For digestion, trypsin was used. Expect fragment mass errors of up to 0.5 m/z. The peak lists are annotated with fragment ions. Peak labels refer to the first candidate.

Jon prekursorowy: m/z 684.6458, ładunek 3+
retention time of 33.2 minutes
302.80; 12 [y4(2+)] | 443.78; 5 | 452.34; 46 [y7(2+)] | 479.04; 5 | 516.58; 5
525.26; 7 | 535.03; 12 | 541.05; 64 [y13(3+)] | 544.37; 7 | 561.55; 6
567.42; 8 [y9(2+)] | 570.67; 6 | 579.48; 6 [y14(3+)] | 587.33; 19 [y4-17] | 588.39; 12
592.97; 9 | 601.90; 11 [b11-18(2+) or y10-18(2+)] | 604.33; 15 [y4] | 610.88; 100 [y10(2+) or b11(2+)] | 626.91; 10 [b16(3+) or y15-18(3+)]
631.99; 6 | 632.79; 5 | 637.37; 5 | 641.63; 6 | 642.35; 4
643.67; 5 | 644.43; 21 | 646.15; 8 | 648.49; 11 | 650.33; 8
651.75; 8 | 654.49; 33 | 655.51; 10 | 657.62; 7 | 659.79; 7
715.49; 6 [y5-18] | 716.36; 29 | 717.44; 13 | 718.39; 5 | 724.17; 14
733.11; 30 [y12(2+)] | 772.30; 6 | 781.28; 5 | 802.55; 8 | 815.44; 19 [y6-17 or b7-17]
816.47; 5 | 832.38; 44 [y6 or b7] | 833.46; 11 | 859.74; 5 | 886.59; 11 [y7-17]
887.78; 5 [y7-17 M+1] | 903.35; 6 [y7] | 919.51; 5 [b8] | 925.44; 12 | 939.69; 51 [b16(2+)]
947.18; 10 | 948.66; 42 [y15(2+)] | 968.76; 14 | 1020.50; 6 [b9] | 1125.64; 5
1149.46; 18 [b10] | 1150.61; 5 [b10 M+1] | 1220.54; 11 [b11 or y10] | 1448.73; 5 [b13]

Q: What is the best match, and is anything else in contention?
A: {"VGC[Carbamidomethyl]DREDSTEAVEC[Carbamidomethyl]LRR": "99%"}

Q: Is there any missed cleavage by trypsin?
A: 2: after R5 and R16.